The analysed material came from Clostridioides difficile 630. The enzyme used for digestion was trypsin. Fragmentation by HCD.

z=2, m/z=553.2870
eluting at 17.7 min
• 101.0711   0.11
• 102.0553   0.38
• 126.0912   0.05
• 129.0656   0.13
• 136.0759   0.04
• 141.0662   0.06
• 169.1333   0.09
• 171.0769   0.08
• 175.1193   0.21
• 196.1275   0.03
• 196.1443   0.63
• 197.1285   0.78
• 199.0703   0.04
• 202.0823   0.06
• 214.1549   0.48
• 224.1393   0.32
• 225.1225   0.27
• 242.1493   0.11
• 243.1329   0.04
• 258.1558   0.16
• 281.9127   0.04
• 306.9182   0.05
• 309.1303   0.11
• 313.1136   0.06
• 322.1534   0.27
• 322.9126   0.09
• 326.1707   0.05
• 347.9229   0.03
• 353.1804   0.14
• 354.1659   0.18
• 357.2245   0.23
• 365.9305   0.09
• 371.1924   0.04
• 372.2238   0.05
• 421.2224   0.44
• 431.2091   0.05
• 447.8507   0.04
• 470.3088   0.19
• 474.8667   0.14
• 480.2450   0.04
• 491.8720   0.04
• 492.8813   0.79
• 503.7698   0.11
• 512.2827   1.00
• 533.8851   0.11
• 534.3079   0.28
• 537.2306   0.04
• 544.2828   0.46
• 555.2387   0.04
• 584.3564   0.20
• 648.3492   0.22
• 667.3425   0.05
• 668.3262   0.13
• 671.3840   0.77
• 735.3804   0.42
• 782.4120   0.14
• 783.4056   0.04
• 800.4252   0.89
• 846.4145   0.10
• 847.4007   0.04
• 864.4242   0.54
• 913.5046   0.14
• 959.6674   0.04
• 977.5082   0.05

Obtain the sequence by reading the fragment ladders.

Precursor at m/z 553.2870 and 2+, hence neutral mass 1104.559 Da.

y ions read from the C-terminal end; the starting point is water plus a proton (19.018):
y1 175.1193: +156.1015 = R
y2 322.1534: +147.0341 = M(+15.99)
y3 421.2224: +99.0690 = V
y4 534.3079: +113.0855 = L/I
y5 648.3492: +114.0413 = N
y6 735.3804: +87.0312 = S
y7 864.4242: +129.0438 = E
y8 977.5082: +113.0840 = L/I
From the final y ion to the whole peptide (MH+): 128.06 = Q

b-ion series, N-terminus onward, starting at 1.007 (a proton):
b2 242.1493: +241.1420 = a gap that may be L/I + Q (this step gives no order)
b3 371.1924: +129.0431 = E

Assigned peptide QLESNLVM(+15.99)R, theoretical mass 1104.560 Da. The masses do not tell L from I, so that choice is not read from the ladders.

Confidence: 99%
Peak labels:
800.43: y7-CH4SO
671.38: y6-CH4SO
864.42: y7
214.15: a2
544.28: prec-H2O(2+)
421.22: y3
735.38: y6
102.06: E immonium
224.14: b2-H2O
534.31: y4
225.12: b2-NH3
322.15: y2
357.22: y3-CH4SO
648.35: y5
175.12: y1
470.31: y4-CH4SO
354.17: b3-NH3
258.16: y2-CH4SO
353.18: b3-H2O
913.50: y8-CH4SO
668.33: b6-NH3
242.15: b2
101.07: a1
846.41: y7-H2O
977.51: y8
667.34: b6-H2O
847.40: y7-NH3
371.19: b3
555.24: b5-NH3